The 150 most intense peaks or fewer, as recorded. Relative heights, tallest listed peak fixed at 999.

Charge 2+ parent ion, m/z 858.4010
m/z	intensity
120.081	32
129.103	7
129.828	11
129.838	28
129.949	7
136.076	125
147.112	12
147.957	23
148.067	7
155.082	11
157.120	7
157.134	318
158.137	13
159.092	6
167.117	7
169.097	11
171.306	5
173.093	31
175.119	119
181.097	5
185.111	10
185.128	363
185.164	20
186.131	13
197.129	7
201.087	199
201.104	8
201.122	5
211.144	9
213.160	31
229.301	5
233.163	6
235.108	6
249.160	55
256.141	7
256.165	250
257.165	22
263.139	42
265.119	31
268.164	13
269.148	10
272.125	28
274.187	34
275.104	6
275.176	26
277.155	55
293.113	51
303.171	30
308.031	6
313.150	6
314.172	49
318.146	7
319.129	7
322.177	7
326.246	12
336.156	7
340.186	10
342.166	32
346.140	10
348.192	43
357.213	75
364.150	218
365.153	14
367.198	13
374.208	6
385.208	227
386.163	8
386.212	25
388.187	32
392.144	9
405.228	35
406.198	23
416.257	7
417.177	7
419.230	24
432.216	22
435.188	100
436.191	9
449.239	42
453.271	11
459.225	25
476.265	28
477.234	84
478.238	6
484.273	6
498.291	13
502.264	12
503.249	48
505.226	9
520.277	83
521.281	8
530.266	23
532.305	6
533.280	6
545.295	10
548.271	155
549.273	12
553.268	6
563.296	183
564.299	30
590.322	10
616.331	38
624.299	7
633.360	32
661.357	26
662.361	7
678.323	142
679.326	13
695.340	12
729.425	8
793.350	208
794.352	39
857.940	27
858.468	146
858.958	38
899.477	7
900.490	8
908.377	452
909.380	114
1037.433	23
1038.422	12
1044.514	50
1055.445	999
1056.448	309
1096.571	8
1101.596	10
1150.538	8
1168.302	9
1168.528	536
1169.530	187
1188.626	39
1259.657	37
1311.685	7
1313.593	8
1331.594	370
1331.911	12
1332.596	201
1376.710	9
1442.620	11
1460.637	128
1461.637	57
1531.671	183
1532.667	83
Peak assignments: 175.12 (y1 +R) | 274.19 (y2 +V) | 405.23 (y3 +M) | 476.27 (y4 +A) | 563.30 (y5 +S) | 678.32 (y6 +D) | 793.35 (y7 +D) | 908.38 (y8 +D) | 1055.45 (y9 +F) | 1168.53 (y10 +L) | 1331.59 (y11 +Y) | 1460.64 (y12 +E) | 1531.67 (y13 +A) | 185.13 (b2 +AI) | 256.17 (b3 +A) | 385.21 (b4 +E) | 548.27 (b5 +Y) | 661.36 (b6 +L) | 1442.62 (b13) | 1037.43 (y9-H2O) | 1038.42 (y9-NH3) | 1313.59 (y11-H2O) | 167.12 (b2-H2O) | 367.20 (b4-H2O) | 530.27 (b5-H2O) | 157.13 (a2) | 357.21 (a4) | 520.28 (a5) | 633.36 (a6) | 173.09 (int(AE-CO)) | 201.09 (int(AE)) | 249.16 (int(YL-CO)) | 265.12 (int(EY-CO)) | 275.10 (int(EY-H2O)) | 277.16 (int(YL)) | 293.11 (int(EY)) | 314.17 (int(IAE)) | 346.14 (int(AEY-H2O)) | 364.15 (int(AEY)) | 388.19 (int(EYL-H2O)) | 406.20 (int(EYL)) | 477.23 (int(IAEY)) | 553.27 (int(EYLF)) | 120.08 (imm(F)) | 136.08 (imm(Y)) | 158.14 (a2 isotope) | 186.13 (b2 isotope) | 365.15 (int(AEY) isotope) | 386.21 (b4 isotope) | 478.24 (int(IAEY) isotope) | 521.28 (a5 isotope) | 549.27 (b5 isotope) | 564.30 (y5 isotope) | 662.36 (b6 isotope) | 679.33 (y6 isotope) | 794.35 (y7 isotope) | 909.38 (y8 isotope) | 1056.45 (y9 isotope) | 1169.53 (y10 isotope) | 1332.60 (y11 isotope) | 1461.64 (y12 isotope) | 1532.67 (y13 isotope)
Possible sequences:
- AIAEYLFDDDSAMVR - firm
Modified residues: none
Molecular formula: C75H114N18O26S
Explained intensity: 83%
Bonds covered: 13 of 14
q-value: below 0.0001
From protein: Chaperone protein ClpB (clpB, A1AY35)
Protein positions: 615-629
Protein's organism: Paracoccus denitrificans
Observed mass: 1714.787 Da
Order not fixed by the main ion series: A1-I2

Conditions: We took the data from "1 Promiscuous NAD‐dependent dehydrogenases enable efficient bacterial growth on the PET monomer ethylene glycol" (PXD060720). The sample under study is from Paracoccus denitrificans SD1. The sample: material: cells. Enzyme used for proteolysis: trypsin. Spectra were recorded on Orbitrap Exploris 480 using HCD fragmentation.